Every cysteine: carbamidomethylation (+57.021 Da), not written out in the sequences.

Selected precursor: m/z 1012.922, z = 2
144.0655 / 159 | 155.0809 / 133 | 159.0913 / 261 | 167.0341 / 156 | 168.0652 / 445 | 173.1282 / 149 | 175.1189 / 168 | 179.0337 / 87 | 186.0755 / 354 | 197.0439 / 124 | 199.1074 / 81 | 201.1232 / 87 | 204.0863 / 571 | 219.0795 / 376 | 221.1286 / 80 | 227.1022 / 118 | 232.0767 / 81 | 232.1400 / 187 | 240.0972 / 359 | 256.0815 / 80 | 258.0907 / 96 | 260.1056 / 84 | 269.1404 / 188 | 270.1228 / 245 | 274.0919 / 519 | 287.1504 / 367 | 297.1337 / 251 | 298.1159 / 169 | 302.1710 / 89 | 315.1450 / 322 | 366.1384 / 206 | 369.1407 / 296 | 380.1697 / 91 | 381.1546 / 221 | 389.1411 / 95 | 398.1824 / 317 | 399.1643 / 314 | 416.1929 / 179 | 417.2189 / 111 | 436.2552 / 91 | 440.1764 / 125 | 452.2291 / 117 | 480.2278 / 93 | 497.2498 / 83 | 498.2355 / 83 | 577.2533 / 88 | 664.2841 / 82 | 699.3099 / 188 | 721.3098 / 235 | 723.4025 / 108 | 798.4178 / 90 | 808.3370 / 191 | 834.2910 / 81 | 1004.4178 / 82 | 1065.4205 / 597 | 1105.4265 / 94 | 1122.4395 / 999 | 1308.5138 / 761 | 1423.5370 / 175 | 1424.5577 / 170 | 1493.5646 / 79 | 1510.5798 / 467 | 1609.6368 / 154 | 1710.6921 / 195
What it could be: {"QWTVSDWGPCSGSCGQGR": "99%"}
Elemental formula: C83H121N27O29S2; Calculated monoisotopic mass: 2023.8265 Da; Backbone bonds with an ion: 14 of 17; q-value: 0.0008; Stretches of unproven order: Q1-W2, P9-C10, G15-Q16
Fragment annotation: y1 = 175.1189; y2 = 232.1400; y4 = 417.2189; y5 = 577.2533; y6 = 664.2841; y7 = 721.3098; y8 = 808.3370; y10 = 1065.4205; y11 = 1122.4395; y12 = 1308.5138; y13 = 1423.5370; y14 = 1510.5798; y15 = 1609.6368; y16 = 1710.6921; b2 = 315.1450; b3 = 416.1929; y11-NH3 = 1105.4265; y14-NH3 = 1493.5646; b2-H2O = 297.1337; b2-NH3 = 298.1159; b3-H2O = 398.1824; b3-NH3 = 399.1643; b4-H2O = 497.2498; b4-NH3 = 498.2355; b6-H2O = 699.3099; a2 = 287.1504; parent-NH3++ = 1004.4178; internal GP = 155.0809; internal TV-CO = 173.1282; internal TV = 201.1232; internal PC = 258.0907; imm W = 159.0913

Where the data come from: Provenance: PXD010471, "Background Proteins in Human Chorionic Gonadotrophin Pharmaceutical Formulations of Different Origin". Sampled organism(s): Homo sapiens. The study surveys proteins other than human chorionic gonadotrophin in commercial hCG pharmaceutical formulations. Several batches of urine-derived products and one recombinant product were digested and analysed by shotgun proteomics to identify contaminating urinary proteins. Digestion protease: trypsin. Instrument: Q Exactive, HCD.